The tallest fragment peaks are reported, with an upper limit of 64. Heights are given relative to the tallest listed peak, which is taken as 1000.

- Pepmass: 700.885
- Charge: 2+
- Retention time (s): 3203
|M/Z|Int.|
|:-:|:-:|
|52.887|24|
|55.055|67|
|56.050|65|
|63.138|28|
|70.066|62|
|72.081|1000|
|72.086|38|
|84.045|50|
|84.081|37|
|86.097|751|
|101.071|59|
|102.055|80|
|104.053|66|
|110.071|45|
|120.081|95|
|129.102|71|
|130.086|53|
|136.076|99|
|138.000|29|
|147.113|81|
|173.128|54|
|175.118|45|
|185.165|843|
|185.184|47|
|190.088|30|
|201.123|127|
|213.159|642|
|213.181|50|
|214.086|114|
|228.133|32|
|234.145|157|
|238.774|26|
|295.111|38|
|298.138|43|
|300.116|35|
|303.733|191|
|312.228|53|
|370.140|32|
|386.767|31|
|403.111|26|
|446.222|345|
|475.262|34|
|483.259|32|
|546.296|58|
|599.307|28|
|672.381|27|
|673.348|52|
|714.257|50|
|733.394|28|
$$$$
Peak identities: y_1 +K (147.113); y_2 +S (234.145); y_4 +PD (446.222); y_6 +NL (673.348); b_2 +VI (213.159); b_3 +V (312.228); y_1-H2O (129.102); y_1-NH3 (130.086); a_2 (185.165); VT-CO internal (173.128); VT internal (201.123); IN internal (228.133); PDS internal (300.116); immonium P (70.066); immonium V (72.081); immonium K-NH3 (84.081); immonium L/I (86.097)
Suggested sequence: VIVTDSINLPDSK
Probability: 99%
Modified residues: none
Molecular formula: C61H105N15O22
Explained intensity: 72%
Protein: Ribose-phosphate pyrophosphokinase (prsA, A0A3F3HGJ3)
Location: 274-286
Species: Fructobacillus tropaeoli
Order taken from the database: V1-I2, T4-I7, N8-L9, P10-D11

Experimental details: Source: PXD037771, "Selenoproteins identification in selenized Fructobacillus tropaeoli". Biological source: Fructobacillus tropaeoli. The digesting enzyme was trypsin. The instrument in this experiment was Q Exactive HF; ions were fragmented by HCD.